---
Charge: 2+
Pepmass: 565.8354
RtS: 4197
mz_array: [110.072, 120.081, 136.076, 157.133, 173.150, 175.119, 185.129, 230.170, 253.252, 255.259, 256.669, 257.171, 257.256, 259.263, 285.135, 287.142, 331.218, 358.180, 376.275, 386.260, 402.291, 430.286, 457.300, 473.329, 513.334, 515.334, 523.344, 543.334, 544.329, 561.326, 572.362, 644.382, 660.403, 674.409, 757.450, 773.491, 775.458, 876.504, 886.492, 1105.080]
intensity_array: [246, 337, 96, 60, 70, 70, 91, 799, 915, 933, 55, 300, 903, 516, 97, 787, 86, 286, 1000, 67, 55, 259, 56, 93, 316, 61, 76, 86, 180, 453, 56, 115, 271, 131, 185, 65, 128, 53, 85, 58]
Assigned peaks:
376.275	y_1 +K(+229.16)
513.334	y_2 +H
660.403	y_3 +F
773.491	y_4 +I
287.142	b_2 +(+42.01)-ML
358.180	b_3 +A
110.072	immonium H
120.081	immonium F
230.170	cleaved tag
Call: (+42.01)-MLAIFHK(+229.16), probability 0.99
PTMs: acetylation on the N-terminus and a TMT 6/10/11-plex tag on K7
Monoisotopic mass: 1129.6521 Da
Precursor error: +3.7 ppm
Bonds covered: 5 of 6
Taxon: Pisum sativum
Neutral mass: 1129.656 Da

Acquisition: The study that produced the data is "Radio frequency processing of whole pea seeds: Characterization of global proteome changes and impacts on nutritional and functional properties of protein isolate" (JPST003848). The material is from Lathyrus oleraceus subsp. oleraceus. Sample details: material: seed protein isolate. The peptides come from proteins digested with trypsin. Run on Q Exactive.